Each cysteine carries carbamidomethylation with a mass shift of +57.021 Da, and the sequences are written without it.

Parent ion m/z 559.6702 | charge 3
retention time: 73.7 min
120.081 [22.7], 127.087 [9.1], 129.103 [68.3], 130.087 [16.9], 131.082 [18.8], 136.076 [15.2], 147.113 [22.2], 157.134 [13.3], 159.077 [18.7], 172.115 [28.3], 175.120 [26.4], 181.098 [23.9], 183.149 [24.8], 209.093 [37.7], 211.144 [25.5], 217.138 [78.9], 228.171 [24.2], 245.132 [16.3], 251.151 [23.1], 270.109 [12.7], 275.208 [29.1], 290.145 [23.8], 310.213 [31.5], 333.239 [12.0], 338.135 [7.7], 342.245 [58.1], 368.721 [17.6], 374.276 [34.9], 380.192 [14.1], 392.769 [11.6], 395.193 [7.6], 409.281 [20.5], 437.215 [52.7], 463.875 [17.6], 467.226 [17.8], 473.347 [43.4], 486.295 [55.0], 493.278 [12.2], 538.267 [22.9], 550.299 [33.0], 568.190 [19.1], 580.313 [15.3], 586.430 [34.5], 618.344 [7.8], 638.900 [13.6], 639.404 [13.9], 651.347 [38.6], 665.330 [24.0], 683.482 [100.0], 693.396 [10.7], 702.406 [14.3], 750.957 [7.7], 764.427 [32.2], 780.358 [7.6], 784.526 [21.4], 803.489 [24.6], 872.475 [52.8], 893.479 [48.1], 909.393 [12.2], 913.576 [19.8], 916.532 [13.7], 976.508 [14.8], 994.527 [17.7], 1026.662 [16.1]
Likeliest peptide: ASELHLLETPLVVKK
Est. probability: 99%
Mods: none | Formula: C77H133N19O22 | Calculated monoisotopic mass: 1675.9873 Da | Mass error: +0.9 ppm | Matched intensity: 59% | Protein: Protein ELYS (AHCTF1, Q8WYP5) | Organism: Homo sapiens | Measured neutral mass: 1675.989 Da
Marked peaks:
120.081 [22.7] [unassigned], 127.087 [9.1] [unassigned], 129.103 [68.3] [y1-H2O], 130.087 [16.9] [y1-NH3], 131.082 [18.8] [a2], 136.076 [15.2] [unassigned], 147.113 [22.2] [y1], 157.134 [13.3] [unassigned], 159.077 [18.7] [b2], 172.115 [28.3] [unassigned], 175.120 [26.4] [unassigned], 181.098 [23.9] [unassigned], 183.149 [24.8] [PL-CO internal], 209.093 [37.7] [unassigned], 211.144 [25.5] [PL internal], 217.138 [78.9] [unassigned], 228.171 [24.2] [VK internal], 245.132 [16.3] [unassigned], 251.151 [23.1] [LH internal], 270.109 [12.7] [b3-H2O], 275.208 [29.1] [y2], 290.145 [23.8] [unassigned], 310.213 [31.5] [PLV internal], 333.239 [12.0] [unassigned], 338.135 [7.7] [unassigned], 342.245 [58.1] [y6(2+)], 368.721 [17.6] [unassigned], 374.276 [34.9] [y3], 380.192 [14.1] [ELH internal], 392.769 [11.6] [y7(2+)], 395.193 [7.6] [unassigned], 409.281 [20.5] [PLVV internal], 437.215 [52.7] [unassigned], 463.875 [17.6] [unassigned], 467.226 [17.8] [SELH internal], 473.347 [43.4] [y4], 486.295 [55.0] [unassigned], 493.278 [12.2] [ELHL internal], 538.267 [22.9] [b5], 550.299 [33.0] [unassigned], 568.190 [19.1] [unassigned], 580.313 [15.3] [unassigned], 586.430 [34.5] [y5], 618.344 [7.8] [unassigned], 638.900 [13.6] [y11(2+)], 639.404 [13.9] [y11(2+) 13C], 651.347 [38.6] [b6], 665.330 [24.0] [unassigned], 683.482 [100.0] [y6], 693.396 [10.7] [unassigned], 702.406 [14.3] [unassigned], 750.957 [7.7] [y13-H2O(2+)], 764.427 [32.2] [b7], 780.358 [7.6] [unassigned], 784.526 [21.4] [y7], 803.489 [24.6] [y14(2+)], 872.475 [52.8] [unassigned], 893.479 [48.1] [b8], 909.393 [12.2] [unassigned], 913.576 [19.8] [y8], 916.532 [13.7] [unassigned], 976.508 [14.8] [b9-H2O], 994.527 [17.7] [b9], 1026.662 [16.1] [y9]

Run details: Derived from Homo sapiens. Recorded for this sample: treatment: SP1 motif DNA; method: label-free; reduction/alkylation: TCEP and MMTS. Cleaved with trypsin. Ion dissociation was performed by HCD.